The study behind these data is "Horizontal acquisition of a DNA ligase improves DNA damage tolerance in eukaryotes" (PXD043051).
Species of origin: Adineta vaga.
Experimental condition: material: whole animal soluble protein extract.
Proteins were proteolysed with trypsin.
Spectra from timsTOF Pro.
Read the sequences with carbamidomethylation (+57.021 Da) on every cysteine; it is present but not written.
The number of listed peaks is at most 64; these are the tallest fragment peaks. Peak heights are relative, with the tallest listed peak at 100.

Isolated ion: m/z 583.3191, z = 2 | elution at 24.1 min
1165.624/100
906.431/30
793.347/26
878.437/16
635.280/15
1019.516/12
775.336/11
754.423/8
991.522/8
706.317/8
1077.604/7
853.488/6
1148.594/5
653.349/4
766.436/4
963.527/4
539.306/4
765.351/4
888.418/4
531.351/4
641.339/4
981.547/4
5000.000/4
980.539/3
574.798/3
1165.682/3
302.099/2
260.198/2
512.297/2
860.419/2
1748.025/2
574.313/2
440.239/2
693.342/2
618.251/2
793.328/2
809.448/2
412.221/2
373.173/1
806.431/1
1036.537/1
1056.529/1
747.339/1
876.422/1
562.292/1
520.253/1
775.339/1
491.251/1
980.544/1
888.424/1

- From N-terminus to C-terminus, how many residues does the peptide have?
  Peptide length = 10 residues.

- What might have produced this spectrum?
    RAEYDASLIK 0.99

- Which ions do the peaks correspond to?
  260.198	y_2+
520.253	b_4+
531.351	y_5+
574.313	precursor-H2O++
574.798	precursor-NH3++
618.251	b_5-NH3+
635.280	b_5+
706.317	b_6+
765.351	a_7+
775.336	b_7-H2O+
793.347	b_7+
809.448	y_7+
878.437	a_8+
888.424	b_8-H2O+
906.431	b_8+
991.522	a_9+
1019.516	b_9+
1165.624	precursor+
Likely interfering peptide: ADDVLNVAGHR [z=2] - b_3+ 302.099, y_4+ 440.239, y_5+ 539.306, y_6+ 653.349, y_7+ 766.436